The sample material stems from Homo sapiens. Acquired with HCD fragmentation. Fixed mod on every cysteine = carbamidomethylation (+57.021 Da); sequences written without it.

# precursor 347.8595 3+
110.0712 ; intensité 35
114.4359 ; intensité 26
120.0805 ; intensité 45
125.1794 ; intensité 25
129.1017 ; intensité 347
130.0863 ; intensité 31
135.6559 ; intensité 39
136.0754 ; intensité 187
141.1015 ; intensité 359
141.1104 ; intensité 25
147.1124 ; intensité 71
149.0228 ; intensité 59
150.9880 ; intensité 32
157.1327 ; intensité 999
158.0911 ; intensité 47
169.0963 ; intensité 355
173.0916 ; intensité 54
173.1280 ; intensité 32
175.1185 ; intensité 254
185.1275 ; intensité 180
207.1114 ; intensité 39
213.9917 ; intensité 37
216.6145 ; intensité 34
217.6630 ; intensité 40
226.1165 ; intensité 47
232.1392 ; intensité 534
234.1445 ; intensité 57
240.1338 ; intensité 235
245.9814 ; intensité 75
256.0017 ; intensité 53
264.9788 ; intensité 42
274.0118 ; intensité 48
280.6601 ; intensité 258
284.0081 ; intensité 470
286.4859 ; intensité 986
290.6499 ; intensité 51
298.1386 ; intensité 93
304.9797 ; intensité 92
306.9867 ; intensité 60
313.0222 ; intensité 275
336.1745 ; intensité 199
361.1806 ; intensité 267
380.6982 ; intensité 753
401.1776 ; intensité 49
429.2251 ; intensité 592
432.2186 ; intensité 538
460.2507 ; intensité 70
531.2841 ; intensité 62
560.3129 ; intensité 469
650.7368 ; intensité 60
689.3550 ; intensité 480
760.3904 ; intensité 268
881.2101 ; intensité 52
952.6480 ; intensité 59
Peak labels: {"int PA-CO": 141.10, "a2": 157.13, "y1-NH3": 158.09, "int PA": 169.10, "y1": 175.12, "b2": 185.13, "y4²⁺": 216.61, "y2": 232.14, "y5²⁺": 280.66, "y8³⁺": 286.49, "int PAE": 298.14, "y6-H2O²⁺": 336.17, "y3": 361.18, "y7²⁺": 380.70, "y8²⁺": 429.23, "y4": 432.22, "y5": 560.31, "y6": 689.36, "y7": 760.39}
Top candidate: ALPAEKAEGR (0.99)
Theoretical neutral mass: 1040.5615 Da; Precursor error: -4.6 ppm; Cleavages seen: 8 of 9; Protein: Protein naked cuticle homolog 2 (NKD2, Q969F2); Residues: 69-78; Species: Homo sapiens; Order taken from the database: A1-L2